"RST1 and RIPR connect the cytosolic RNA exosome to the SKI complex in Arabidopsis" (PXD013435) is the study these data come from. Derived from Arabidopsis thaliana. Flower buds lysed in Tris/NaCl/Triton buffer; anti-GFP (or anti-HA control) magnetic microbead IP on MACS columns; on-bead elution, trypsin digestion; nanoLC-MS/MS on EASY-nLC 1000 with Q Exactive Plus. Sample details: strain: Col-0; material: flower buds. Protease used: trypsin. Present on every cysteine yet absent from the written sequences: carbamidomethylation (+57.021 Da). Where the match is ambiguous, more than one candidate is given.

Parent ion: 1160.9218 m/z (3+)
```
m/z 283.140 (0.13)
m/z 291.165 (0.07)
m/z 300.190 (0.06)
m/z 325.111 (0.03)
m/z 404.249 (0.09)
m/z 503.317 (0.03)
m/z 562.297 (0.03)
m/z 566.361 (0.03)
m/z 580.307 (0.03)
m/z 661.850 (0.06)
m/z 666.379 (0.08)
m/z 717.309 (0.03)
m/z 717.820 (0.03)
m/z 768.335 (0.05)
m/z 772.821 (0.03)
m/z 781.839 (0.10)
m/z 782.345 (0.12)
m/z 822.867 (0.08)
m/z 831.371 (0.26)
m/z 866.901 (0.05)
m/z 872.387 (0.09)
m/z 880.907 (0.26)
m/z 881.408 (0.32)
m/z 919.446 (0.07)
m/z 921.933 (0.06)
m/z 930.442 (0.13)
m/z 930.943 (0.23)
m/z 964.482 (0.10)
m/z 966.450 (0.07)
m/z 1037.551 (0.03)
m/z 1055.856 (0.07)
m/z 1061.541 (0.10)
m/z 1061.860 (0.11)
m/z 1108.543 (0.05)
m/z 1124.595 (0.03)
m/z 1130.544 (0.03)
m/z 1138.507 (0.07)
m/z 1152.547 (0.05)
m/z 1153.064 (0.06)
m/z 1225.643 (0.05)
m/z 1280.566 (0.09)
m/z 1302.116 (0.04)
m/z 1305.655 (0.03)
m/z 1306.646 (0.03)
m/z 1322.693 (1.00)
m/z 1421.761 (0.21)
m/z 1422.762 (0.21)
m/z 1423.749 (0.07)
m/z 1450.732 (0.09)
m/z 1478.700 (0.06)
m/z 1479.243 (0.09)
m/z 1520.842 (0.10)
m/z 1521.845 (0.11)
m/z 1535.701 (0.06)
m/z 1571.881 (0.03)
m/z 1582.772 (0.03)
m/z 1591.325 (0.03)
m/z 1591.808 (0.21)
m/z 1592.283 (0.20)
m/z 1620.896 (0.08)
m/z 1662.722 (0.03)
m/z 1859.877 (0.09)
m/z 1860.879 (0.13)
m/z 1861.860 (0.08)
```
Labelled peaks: y3 +SGK (291.17), y4 +L (404.25), y5 +V (503.32), y6 +Y (666.38), y10 (1037.55), y11 +S (1124.60), y12 +T (1225.64), y13 +P (1322.69), y13^2 (661.85), y14 +V (1421.76), y15 +V (1520.84), y22^2 (1108.54), b3 +SLV (300.19), b18^2 (866.90), b19 +E (1861.86), y32-NH3^2 (1582.77), internal PQG (283.14), internal PQGPSI (580.31), y14 13C (1422.76), y15 13C (1521.85)
Proposed peptides:
  SLVPQGPSIGDVDGDGHTEVVVPTSSGNIYVLSGK - 90%
PTMs: none
Formula: C151H242N40O54
Monoisotopic mass: 3479.7420 Da
Order not fixed by the main ion series: S1-V3, P4-D13, G14-T18, S26-I29, S33-K35